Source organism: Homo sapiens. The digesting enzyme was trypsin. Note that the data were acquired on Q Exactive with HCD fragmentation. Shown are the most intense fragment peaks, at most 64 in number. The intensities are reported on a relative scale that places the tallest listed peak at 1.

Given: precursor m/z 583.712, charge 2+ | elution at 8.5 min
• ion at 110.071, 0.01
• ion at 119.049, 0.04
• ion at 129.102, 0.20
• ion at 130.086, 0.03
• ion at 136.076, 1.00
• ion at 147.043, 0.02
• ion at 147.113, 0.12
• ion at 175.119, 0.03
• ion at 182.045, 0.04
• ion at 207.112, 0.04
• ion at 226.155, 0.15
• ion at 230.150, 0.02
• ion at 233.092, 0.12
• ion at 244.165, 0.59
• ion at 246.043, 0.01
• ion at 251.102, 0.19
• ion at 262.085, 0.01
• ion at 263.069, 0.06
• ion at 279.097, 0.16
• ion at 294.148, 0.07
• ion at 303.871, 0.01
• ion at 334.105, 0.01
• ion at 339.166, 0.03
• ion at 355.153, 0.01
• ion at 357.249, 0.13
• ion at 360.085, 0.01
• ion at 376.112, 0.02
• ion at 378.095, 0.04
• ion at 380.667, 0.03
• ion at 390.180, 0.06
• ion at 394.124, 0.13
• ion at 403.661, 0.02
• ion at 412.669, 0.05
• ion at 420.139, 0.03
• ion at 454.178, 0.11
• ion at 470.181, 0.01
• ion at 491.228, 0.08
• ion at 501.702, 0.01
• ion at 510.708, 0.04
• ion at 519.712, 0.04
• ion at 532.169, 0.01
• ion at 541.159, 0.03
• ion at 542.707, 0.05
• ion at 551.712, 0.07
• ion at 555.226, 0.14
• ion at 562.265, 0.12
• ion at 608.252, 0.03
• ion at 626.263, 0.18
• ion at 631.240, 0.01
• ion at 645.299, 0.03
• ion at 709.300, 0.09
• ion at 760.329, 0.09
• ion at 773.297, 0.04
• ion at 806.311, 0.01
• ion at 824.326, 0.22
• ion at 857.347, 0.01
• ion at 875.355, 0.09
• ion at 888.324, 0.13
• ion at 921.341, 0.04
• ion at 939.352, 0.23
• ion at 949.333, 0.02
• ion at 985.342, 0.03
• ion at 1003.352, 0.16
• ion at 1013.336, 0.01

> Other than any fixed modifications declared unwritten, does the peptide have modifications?
Yes, it bears oxidation on M4, carbamidomethylation on C7 and oxidation on M8.

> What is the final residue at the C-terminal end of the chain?
K (lysine).

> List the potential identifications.
  YDDM[+15.9949]ATC[+57.0215]M[+15.9949]K | 99%

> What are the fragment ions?
136.076 immonium Y | 939.352 y8-CH4SO | 824.326 y7-CH4SO | 129.102 y1-H2O | 251.102 a2 | 626.263 y5 | 1003.352 y8 | 279.097 b2 | 555.226 y4 | 394.124 b3 | 888.324 y7 | 562.265 y5-CH4SO | 147.113 y1 | 454.178 y3 | 709.300 y6-CH4SO | 491.228 y4-CH4SO | 294.148 y2 | 551.712 p-CH4SO++ | 263.069 int. DM[+15.9949] | 390.180 y3-CH4SO | 773.297 y6 | 378.095 int. DDM[+15.9949] | 541.159 b4 | 130.086 y1-NH3 | 608.252 y5-H2O | 985.342 y8-H2O | 376.112 b3-H2O | 230.150 y2-CH4SO | 262.085 int. TC[+57.0215] | 334.105 int. DM[+15.9949]A

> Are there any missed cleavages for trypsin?
It has none.

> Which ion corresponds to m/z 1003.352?
The peak at m/z 1003.352 is assigned to y8, which represents the last 8 residues (DDMATCMK), charge 1+.

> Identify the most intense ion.
The peak at m/z 136.076 is assigned to immonium Y, which represents the immonium ion of tyrosine.

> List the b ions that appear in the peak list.
b2, b3 and b4.